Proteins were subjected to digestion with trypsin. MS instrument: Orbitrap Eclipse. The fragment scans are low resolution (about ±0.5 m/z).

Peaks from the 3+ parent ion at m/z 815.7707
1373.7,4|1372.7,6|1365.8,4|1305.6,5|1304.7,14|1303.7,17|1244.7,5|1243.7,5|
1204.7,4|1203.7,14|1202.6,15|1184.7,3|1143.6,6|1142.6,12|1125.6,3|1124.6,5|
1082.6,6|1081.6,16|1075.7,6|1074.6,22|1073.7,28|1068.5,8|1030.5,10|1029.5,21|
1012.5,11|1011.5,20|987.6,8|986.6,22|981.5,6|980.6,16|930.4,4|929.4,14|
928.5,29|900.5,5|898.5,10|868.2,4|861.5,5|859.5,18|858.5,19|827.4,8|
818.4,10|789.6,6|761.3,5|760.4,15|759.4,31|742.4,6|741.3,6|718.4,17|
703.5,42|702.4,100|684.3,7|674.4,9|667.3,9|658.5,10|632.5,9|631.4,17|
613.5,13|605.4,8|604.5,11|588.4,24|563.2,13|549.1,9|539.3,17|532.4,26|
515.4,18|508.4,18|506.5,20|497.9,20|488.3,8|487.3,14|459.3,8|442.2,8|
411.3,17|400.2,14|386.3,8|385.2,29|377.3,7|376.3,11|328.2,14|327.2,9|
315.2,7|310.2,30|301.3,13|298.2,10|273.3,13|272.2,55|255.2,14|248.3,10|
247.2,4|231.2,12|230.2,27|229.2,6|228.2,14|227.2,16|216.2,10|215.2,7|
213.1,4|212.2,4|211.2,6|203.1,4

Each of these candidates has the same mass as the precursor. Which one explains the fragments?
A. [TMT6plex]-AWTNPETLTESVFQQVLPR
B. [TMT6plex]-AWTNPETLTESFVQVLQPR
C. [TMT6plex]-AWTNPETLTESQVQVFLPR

Pick C, [TMT6plex]-AWTNPETLTESQVQVFLPR.

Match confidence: 99%
Interpreted peaks: 255.2 -> y2-NH3+, 272.2 -> y2+, 301.3 -> b1+, 385.2 -> y3+, 386.3 -> y3+ isotope, 459.3 -> a2+, 487.3 -> b2+, 515.4 -> b7++ or y4-NH3+, 532.4 -> y4+, 588.4 -> b3+, 631.4 -> y5+, 632.5 -> y5+ isotope, 674.4 -> a4+, 702.4 -> b4+, 703.5 -> b4+ isotope, 759.4 -> y6+, 760.4 -> y6+ isotope, 858.5 -> y7+, 900.5 -> a6+, 928.5 -> b6+, 929.4 -> b6+ isotope, 986.6 -> y8+, 987.6 -> y8+ isotope, 1011.5 -> b7-H2O+, 1029.5 -> b7+, 1030.5 -> b7+ isotope, 1073.7 -> y9+, 1074.6 -> y9+ isotope, 1124.6 -> b8-H2O+, 1142.6 -> b8+, 1143.6 -> b8+ isotope, 1184.7 -> y10-H2O+, 1202.6 -> y10+, 1203.7 -> y10+ isotope, 1243.7 -> b9+, 1244.7 -> b9+ isotope, 1303.7 -> y11+, 1304.7 -> y11+ isotope, 1372.7 -> b10+, 1373.7 -> b10+ isotope